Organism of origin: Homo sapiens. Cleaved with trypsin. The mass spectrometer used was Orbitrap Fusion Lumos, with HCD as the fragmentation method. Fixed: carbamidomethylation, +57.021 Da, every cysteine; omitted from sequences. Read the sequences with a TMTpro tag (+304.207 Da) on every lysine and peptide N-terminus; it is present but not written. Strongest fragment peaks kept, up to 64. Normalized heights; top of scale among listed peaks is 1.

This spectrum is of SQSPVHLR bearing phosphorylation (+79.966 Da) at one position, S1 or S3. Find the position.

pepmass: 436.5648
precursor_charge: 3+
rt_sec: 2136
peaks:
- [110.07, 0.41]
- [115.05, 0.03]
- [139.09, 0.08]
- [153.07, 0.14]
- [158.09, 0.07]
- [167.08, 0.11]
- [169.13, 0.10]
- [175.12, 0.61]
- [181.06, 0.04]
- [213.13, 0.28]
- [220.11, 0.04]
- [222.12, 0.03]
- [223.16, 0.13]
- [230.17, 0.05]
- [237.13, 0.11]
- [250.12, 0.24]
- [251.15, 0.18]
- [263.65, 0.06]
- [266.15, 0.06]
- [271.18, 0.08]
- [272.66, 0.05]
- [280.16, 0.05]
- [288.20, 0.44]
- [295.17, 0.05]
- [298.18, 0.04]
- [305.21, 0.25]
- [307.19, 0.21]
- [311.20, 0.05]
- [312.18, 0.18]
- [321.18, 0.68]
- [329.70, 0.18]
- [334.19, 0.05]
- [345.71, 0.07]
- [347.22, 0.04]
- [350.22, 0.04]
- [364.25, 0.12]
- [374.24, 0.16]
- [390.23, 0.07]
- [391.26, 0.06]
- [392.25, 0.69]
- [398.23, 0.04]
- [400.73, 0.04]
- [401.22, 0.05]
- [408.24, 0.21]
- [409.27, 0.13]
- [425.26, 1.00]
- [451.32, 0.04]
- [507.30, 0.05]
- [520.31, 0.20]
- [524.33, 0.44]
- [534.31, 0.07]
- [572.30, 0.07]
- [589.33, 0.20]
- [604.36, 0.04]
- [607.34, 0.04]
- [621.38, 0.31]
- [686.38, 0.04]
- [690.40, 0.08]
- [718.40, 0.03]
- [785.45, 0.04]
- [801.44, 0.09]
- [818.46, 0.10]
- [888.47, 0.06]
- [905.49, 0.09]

The answer is S3, corresponding to SQS(+79.97)PVHLR. ion(s): b1 at 392.25 and b2 at 520.31 | fits: S3 | does not fit: S1.

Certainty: 99%
Interpreted peaks: y3 (425.26) | b1 (392.25) | y1 (175.12) | y2 (288.20) | y4 (524.33) | imm H (110.07) | y5 (621.38) | y3^2+ (213.13) | cleaved tag (305.21) | y3-NH3 (408.24) | b2 (520.31) | b3-H3PO4 (589.33) | int. HL (251.15) | int. HL-CO (223.16) | a1 (364.25) | int. VH (237.13) | y7-H3PO4 (818.46) | y6-H3PO4 (690.40) | y2-NH3 (271.18) | y6-H3PO4^2+ (345.71) | y1-NH3 (158.09) | y5^2+ (311.20) | int. PVH (334.19) | y4-NH3 (507.30) | b5-H3PO4 (785.45) | y5-NH3 (604.36) | int. VHL (350.22) | b4-H3PO4 (686.38)